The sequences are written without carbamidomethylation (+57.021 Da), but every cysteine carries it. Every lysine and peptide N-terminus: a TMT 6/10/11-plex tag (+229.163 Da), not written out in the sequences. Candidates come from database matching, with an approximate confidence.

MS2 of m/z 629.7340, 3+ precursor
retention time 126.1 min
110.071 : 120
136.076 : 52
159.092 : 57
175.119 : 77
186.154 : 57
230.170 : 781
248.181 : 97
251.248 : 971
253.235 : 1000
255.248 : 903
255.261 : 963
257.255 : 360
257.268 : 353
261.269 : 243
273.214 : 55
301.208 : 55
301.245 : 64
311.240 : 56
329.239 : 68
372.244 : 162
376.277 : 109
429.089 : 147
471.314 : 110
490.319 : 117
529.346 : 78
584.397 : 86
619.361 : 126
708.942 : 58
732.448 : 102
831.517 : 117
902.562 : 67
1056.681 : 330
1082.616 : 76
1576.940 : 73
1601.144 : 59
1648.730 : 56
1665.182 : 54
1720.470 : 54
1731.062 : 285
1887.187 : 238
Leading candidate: AAVLKDVLEGGK - very strong
Formula: C77[13C]12H154N17[15N]3O23
Calculated monoisotopic mass: 1886.1809 Da
Cleavages seen: 9 of 11
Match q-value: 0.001
Protein match: 6-phosphogluconolactonase (A0A3Q2C665)
Species: Cyprinodon variegatus
Stretches of unproven order: K5-D6
Peak identities: 230.170: whole tag, 273.214: a1, 301.208: b1, 372.244: b2, 376.277: y1, 471.314: b3, 490.319: y3, 584.397: b4, 619.361: y4, 708.942: y9 2+, 732.448: y5, 831.517: y6, 1056.681: b6, 1887.187: precursor

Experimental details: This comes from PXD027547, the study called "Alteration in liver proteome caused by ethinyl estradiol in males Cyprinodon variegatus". The biological material was derived from Cyprinodon variegatus. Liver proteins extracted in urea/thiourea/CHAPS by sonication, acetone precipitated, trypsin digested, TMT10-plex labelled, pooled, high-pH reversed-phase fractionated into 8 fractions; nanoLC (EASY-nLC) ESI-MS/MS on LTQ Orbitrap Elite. Sample details: run type: fraction series; material: liver; sex: male; TMT mix: 5 ethinyl estradiol 100 ng/L pools and 5 solvent control (DMSO) pools; time: 7 days exposure. Enzyme: trypsin. Spectra from LTQ Orbitrap Elite.